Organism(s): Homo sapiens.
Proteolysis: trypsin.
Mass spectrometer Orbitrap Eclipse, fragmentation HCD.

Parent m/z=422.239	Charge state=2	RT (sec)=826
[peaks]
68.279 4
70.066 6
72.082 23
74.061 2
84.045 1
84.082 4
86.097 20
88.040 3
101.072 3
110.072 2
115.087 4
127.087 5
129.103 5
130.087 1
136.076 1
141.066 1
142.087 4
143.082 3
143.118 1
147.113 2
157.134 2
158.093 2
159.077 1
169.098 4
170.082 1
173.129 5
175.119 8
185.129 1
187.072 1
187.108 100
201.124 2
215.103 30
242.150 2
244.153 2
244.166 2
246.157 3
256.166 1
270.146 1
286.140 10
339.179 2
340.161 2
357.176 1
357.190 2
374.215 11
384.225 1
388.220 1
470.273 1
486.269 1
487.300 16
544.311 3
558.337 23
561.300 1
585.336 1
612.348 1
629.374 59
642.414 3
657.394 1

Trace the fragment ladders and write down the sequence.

With m/z 422.239 and charge 2+, the precursor has a neutral mass of 842.463 Da.

Take water plus a proton (19.018) as the start and read the y series from the C-terminus:
y1 175.119: +156.101 = R
y2 246.157: +71.038 = A
y3 374.215: +128.058 = Q
y4 487.300: +113.085 = L/I
y5 558.337: +71.037 = A
y6 629.374: +71.037 = A
Going from the last y ion to the whole peptide (MH+): 214.10 = a gap that fits D + V (order open)

Take a proton (1.007) as the start and read the b series from the N-terminus:
b2 215.103: +214.096 = a gap that fits D + V (order open)
b3 286.140: +71.037 = A
b4 357.176: +71.036 = A

Combined: <214.096>AALQAR. These steps give only the mass of each gap. Each L may be isoleucine.

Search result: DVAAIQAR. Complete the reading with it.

DV accounts for the 214.096 gap (calc. 214.095).
Whole peptide: calculated 842.461 Da, measured 842.463.

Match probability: 0.99
Peaks accounted for: 175.119 (y1+); 246.157 (y2+); 374.215 (y3+); 487.300 (y4+); 244.153 (y4++); 558.337 (y5+); 629.374 (y6+); 215.103 (b2+); 286.140 (b3+); 357.176 (b4+); 158.093 (y1-NH3+); 357.190 (y3-NH3+); 470.273 (y4-NH3+); 612.348 (y6-NH3+); 88.040 (a1+); 187.108 (a2+); 115.087 (int(AA-CO)); 143.082 (int(AA)); 157.134 (int(AI-CO)); 185.129 (int(AI)); 242.150 (int(IQ)); 256.166 (int(AAI)); 384.225 (int(AAIQ)); 72.082 (imm V); 84.045 (imm Q-NH3); 86.097 (imm L/I); 101.072 (imm Q)